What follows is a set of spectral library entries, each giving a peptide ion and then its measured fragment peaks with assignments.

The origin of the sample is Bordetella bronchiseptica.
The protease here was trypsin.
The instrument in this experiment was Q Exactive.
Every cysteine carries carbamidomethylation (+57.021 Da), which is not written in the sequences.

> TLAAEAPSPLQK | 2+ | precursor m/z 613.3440
m/z: 101.071 int: 17 id: imm. Q
m/z: 102.056 int: 8 id: imm. E
m/z: 104.472 int: 7
m/z: 110.072 int: 26
m/z: 115.087 int: 7 id: internal-AA-CO
m/z: 120.081 int: 23
m/z: 129.103 int: 30 id: y(1)-H2O
m/z: 130.086 int: 9 id: y(1)-NH3
m/z: 136.076 int: 21
m/z: 143.082 int: 12 id: internal-AA
m/z: 143.118 int: 25
m/z: 147.113 int: 11 id: y(1)
m/z: 155.082 int: 5
m/z: 157.098 int: 4 id: internal-PS-CO
m/z: 157.134 int: 14 id: internal-LA-CO
m/z: 158.093 int: 5
m/z: 167.082 int: 8 id: internal-PS-H2O
m/z: 169.097 int: 8 id: internal-AP
m/z: 169.133 int: 4
m/z: 171.113 int: 9
m/z: 173.128 int: 6
m/z: 175.119 int: 24
m/z: 183.150 int: 13 id: internal-PL-CO
m/z: 185.092 int: 5 id: internal-PS
m/z: 185.129 int: 13 id: internal-LA
m/z: 186.123 int: 6
m/z: 187.144 int: 100 id: a(2)
m/z: 196.060 int: 6
m/z: 201.087 int: 9 id: internal-AE
m/z: 209.139 int: 4
m/z: 211.144 int: 5 id: internal-PL
m/z: 213.087 int: 5
m/z: 215.139 int: 47 id: b(2)
m/z: 226.118 int: 4
m/z: 242.150 int: 4 id: internal-LQ
m/z: 257.161 int: 6 id: y(2)-H2O
m/z: 258.144 int: 8 id: y(2)-NH3
m/z: 259.076 int: 10
m/z: 272.123 int: 9 id: internal-AAE
m/z: 275.171 int: 7 id: y(2)
m/z: 277.087 int: 10
m/z: 286.177 int: 19 id: b(3)
m/z: 290.147 int: 4
m/z: 339.203 int: 11 id: b(4)-H2O
m/z: 357.213 int: 6 id: b(4)
m/z: 395.229 int: 5 id: internal-PSPL
m/z: 417.892 int: 4
m/z: 442.278 int: 22
m/z: 485.309 int: 29 id: y(4)
m/z: 512.256 int: 5
m/z: 523.288 int: 4 id: internal-PSPLQ
m/z: 557.301 int: 6 id: b(6)
m/z: 572.342 int: 4 id: y(5)
m/z: 625.342 int: 6
m/z: 669.395 int: 27 id: y(6)
m/z: 740.433 int: 17 id: y(7)
m/z: 835.482 int: 18
m/z: 836.476 int: 6
m/z: 869.472 int: 7 id: y(8)
m/z: 940.506 int: 8 id: y(9)
m/z: 984.589 int: 11
m/z: 1011.553 int: 14 id: y(10)
m/z: 1012.541 int: 7
m/z: 1015.546 int: 6
Certainty: 0.99

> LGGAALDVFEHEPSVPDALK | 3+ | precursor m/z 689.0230
m/z: 101.071 int: 14 id: internal-GA-CO
m/z: 110.072 int: 44 id: imm. H
m/z: 120.081 int: 21 id: imm. F
m/z: 129.066 int: 12 id: internal-GA
m/z: 129.102 int: 26 id: y(1)-H2O
m/z: 130.086 int: 23 id: y(1)-NH3
m/z: 136.076 int: 11
m/z: 141.066 int: 9
m/z: 141.102 int: 10
m/z: 143.118 int: 24 id: a(2)
m/z: 147.113 int: 33 id: y(1)
m/z: 155.081 int: 8
m/z: 157.134 int: 25 id: internal-AL-CO
m/z: 169.097 int: 11
m/z: 171.113 int: 63 id: b(2)
m/z: 175.119 int: 20
m/z: 183.113 int: 16
m/z: 185.128 int: 35 id: internal-AL
m/z: 186.087 int: 31 id: internal-GGA
m/z: 197.128 int: 10 id: internal-VP
m/z: 199.180 int: 11
m/z: 200.103 int: 16 id: internal-GAA
m/z: 200.139 int: 17 id: a(3)
m/z: 211.144 int: 9
m/z: 213.087 int: 21 id: internal-PD
m/z: 228.134 int: 100 id: b(3)
m/z: 229.132 int: 9
m/z: 254.149 int: 12
m/z: 257.124 int: 28 id: internal-GGAA
m/z: 260.196 int: 13 id: y(2)
m/z: 267.108 int: 23 id: internal-EH
m/z: 271.176 int: 21 id: a(4)
m/z: 282.181 int: 8
m/z: 284.124 int: 32 id: internal-PDA
m/z: 284.196 int: 8
m/z: 296.197 int: 7
m/z: 298.213 int: 9
m/z: 299.172 int: 17 id: b(4)
m/z: 300.154 int: 13 id: internal-ALD
m/z: 313.187 int: 9 id: internal-GAAL
m/z: 325.186 int: 11
m/z: 331.234 int: 23 id: y(3)
m/z: 342.213 int: 15 id: a(5)
m/z: 369.213 int: 9
m/z: 370.209 int: 12 id: b(5)
m/z: 397.207 int: 12 id: internal-PDAL
m/z: 543.313 int: 71 id: y(5)
m/z: 611.354 int: 10
m/z: 699.852 int: 17
m/z: 750.379 int: 9
m/z: 757.307 int: 9
m/z: 791.894 int: 9 id: y(14)^2
m/z: 795.471 int: 30
m/z: 826.468 int: 56 id: y(8)
m/z: 893.477 int: 9
m/z: 955.509 int: 11 id: y(9)
m/z: 976.990 int: 10
m/z: 1008.497 int: 18
m/z: 1092.563 int: 15 id: y(10)
m/z: 1107.567 int: 15
m/z: 1126.513 int: 9
m/z: 1155.604 int: 8
m/z: 1221.613 int: 8 id: y(11)
m/z: 1398.702 int: 10
Certainty: 0.99

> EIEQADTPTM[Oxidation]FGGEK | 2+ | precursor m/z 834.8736
m/z: 101.071 int: 17 id: imm. Q
m/z: 102.056 int: 44 id: a(1)
m/z: 110.072 int: 8
m/z: 120.081 int: 14 id: imm. F
m/z: 129.066 int: 36
m/z: 129.102 int: 23 id: y(1)-H2O
m/z: 130.087 int: 7 id: y(1)-NH3
m/z: 136.076 int: 9
m/z: 147.077 int: 14
m/z: 147.113 int: 13 id: y(1)
m/z: 155.082 int: 5
m/z: 159.093 int: 5
m/z: 170.117 int: 5
m/z: 175.119 int: 8
m/z: 197.129 int: 49
m/z: 199.107 int: 5 id: internal-TP
m/z: 200.104 int: 8 id: internal-QA
m/z: 210.025 int: 11
m/z: 215.139 int: 100 id: a(2)
m/z: 217.082 int: 7 id: internal-DT
m/z: 225.123 int: 33 id: b(2)-H2O
m/z: 240.098 int: 61 id: internal-EQ-H2O
m/z: 241.082 int: 7
m/z: 243.134 int: 32 id: b(2)
m/z: 258.109 int: 31 id: internal-EQ
m/z: 288.120 int: 6 id: internal-ADT
m/z: 298.102 int: 5
m/z: 311.135 int: 12 id: internal-EQA-H2O
m/z: 312.120 int: 5
m/z: 326.170 int: 5
m/z: 328.135 int: 6
m/z: 329.145 int: 6 id: internal-EQA
m/z: 333.177 int: 6 id: y(3)
m/z: 354.168 int: 21 id: b(3)-H2O
m/z: 371.192 int: 10 id: internal-IEQ
m/z: 372.180 int: 9 id: b(3)
m/z: 389.203 int: 5
m/z: 390.198 int: 21 id: y(4)
m/z: 426.163 int: 6
m/z: 482.224 int: 10 id: b(4)-H2O
m/z: 527.208 int: 5
m/z: 537.267 int: 23 id: y(5)
m/z: 553.262 int: 6 id: b(5)-H2O
m/z: 620.308 int: 13 id: y(6)-CH4SO
m/z: 640.283 int: 5 id: y(12)-H2O^2
m/z: 785.348 int: 8 id: y(7)
m/z: 818.405 int: 51 id: y(8)-CH4SO
m/z: 864.399 int: 5 id: y(8)-H2O
m/z: 882.404 int: 58 id: y(8)
m/z: 919.450 int: 18 id: y(9)-CH4SO
m/z: 983.455 int: 23 id: y(9)
m/z: 984.433 int: 6
m/z: 984.606 int: 6
m/z: 985.592 int: 5
m/z: 1034.488 int: 23 id: y(10)-CH4SO
m/z: 1035.476 int: 8
m/z: 1080.458 int: 7 id: y(10)-H2O
m/z: 1098.481 int: 28 id: y(10)
m/z: 1105.525 int: 20 id: y(11)-CH4SO
m/z: 1169.522 int: 23 id: y(11)
m/z: 1170.506 int: 11
m/z: 1216.559 int: 5
m/z: 1280.563 int: 6 id: y(12)-NH3
m/z: 1427.620 int: 5
Certainty: 0.99